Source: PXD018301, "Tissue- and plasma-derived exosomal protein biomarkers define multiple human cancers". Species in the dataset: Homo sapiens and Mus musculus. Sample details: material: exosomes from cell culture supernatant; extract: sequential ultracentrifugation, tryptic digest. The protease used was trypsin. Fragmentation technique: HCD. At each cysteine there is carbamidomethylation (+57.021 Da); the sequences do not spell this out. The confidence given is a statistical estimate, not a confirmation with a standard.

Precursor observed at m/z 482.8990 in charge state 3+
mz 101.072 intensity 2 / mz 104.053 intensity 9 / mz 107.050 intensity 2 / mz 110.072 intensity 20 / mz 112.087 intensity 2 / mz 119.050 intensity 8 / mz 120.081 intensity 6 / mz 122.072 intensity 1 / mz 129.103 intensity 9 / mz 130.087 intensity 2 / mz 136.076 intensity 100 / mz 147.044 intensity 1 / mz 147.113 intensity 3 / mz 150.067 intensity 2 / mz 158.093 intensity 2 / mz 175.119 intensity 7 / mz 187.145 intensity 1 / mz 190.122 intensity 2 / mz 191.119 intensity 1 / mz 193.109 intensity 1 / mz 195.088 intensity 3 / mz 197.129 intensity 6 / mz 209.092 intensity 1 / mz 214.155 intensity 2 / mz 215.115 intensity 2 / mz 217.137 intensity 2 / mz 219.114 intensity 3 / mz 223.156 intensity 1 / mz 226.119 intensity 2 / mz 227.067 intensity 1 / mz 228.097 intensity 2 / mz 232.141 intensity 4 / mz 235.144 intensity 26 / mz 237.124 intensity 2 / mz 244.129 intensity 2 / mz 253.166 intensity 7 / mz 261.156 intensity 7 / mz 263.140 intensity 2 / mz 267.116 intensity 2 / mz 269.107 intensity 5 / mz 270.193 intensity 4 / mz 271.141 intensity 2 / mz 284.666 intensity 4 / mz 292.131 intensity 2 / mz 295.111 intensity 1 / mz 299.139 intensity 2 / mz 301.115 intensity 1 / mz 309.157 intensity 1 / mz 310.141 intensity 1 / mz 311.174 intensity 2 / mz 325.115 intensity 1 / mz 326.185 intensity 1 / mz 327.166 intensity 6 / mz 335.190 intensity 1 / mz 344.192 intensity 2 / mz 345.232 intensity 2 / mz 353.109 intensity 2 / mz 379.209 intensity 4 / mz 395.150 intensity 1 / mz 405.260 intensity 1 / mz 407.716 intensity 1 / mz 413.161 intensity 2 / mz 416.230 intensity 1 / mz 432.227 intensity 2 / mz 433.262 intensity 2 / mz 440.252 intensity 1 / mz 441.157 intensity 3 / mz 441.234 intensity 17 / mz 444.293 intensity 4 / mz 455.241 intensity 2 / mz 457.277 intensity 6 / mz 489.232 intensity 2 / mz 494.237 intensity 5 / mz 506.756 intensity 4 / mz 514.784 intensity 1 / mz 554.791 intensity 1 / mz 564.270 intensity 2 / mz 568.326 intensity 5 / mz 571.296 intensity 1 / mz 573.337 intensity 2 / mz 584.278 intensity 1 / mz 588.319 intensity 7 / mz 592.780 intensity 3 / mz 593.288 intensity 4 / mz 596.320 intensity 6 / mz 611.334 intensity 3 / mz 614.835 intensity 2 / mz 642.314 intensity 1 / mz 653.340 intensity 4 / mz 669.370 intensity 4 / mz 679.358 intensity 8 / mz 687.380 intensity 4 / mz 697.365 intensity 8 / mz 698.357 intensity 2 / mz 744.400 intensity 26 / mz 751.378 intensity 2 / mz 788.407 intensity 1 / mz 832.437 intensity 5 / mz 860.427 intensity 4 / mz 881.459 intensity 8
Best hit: YVGN(+0.98)MHGNEVLGR (0.98)
Modified residues: deamidation on N4; Error: +2.1 ppm; Matched intensity: 56%; Backbone bonds with an ion: 11 of 12; Protein's organism: Mus musculus; Precursor neutral mass: 1445.675 Da; Residues whose order the peaks leave open: V10-L11
Peak identities:
m/z 175.119: y1
m/z 232.141: y2
m/z 444.293: y4
m/z 573.337: y5
m/z 687.380: y6
m/z 344.192: y6++
m/z 744.400: y7
m/z 881.459: y8
m/z 441.234: y8++
m/z 506.756: y9++
m/z 564.270: y10++
m/z 592.780: y11++
m/z 642.314: y12++
m/z 263.140: b2
m/z 158.093: y1-NH3
m/z 215.115: y2-NH3
m/z 669.370: y6-H2O
m/z 335.190: y6-H2O++
m/z 432.227: y8-H2O++
m/z 235.144: a2
m/z 195.088: int HG
m/z 269.107: int MH
m/z 301.115: int GNE
m/z 441.157: int GN(+0.98)MH
m/z 104.053: M immonium
m/z 110.072: H immonium
m/z 112.087: R-NH3 immonium
m/z 136.076: Y immonium